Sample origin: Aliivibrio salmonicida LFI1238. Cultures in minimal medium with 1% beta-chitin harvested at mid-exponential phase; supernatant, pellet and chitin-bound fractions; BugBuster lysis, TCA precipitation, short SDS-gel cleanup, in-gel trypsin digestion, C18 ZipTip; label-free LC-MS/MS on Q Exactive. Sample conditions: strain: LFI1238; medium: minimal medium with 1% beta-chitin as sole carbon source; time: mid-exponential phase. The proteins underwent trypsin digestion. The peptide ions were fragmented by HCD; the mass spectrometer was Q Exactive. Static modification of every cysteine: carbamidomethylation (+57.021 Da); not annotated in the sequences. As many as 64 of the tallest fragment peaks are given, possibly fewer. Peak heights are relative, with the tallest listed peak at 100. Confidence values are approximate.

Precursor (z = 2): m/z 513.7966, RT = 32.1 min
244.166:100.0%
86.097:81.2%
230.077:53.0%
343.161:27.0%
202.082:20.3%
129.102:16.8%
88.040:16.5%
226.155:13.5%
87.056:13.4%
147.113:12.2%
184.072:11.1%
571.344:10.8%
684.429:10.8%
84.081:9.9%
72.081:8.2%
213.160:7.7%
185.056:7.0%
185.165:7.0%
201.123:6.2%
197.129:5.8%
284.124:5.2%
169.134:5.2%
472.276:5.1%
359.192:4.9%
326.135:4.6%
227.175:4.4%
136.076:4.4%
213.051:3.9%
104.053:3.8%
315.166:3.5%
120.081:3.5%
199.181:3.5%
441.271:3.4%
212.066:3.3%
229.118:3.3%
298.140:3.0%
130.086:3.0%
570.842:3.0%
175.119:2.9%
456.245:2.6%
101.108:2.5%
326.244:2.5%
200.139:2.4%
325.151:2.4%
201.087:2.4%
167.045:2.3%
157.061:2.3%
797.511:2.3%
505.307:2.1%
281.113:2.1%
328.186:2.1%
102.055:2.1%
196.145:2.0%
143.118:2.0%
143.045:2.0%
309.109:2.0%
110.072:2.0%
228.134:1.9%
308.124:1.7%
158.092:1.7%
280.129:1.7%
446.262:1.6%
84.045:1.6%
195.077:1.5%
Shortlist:
  NDILVLDPK (confidence 0.99)
Modifications: none
Calculated monoisotopic mass: 1025.5757 Da
Error: +2.9 ppm
Bonds covered: 7 of 8
From protein: Protein HflC (hflC, B6EMQ4)
Position in protein: 272-280
Observed mass: 1025.579 Da
Ion assignments: 147.113 (y1+), 244.166 (y2+), 359.192 (y3+), 472.276 (y4+), 571.344 (y5+), 684.429 (y6+), 797.511 (y7+), 230.077 (b2+), 343.161 (b3+), 456.245 (b4+), 129.102 (y1-H2O+), 130.086 (y1-NH3+), 226.155 (y2-H2O+), 212.066 (b2-H2O+), 213.051 (b2-NH3+), 325.151 (b3-H2O+), 326.135 (b3-NH3+), 87.056 (a1+), 202.082 (a2+), 315.166 (a3+), 185.165 (internal-LV-CO), 199.181 (internal-IL-CO), 201.123 (internal-DI-CO), 213.160 (internal-LV), 227.175 (internal-IL), 229.118 (internal-DI), 326.244 (internal-ILV), 328.186 (internal-VLD), 441.271 (internal-DILV), 72.081 (imm V), 84.081 (imm K-NH3), 86.097 (imm L/I), 88.040 (imm D), 101.108 (imm K)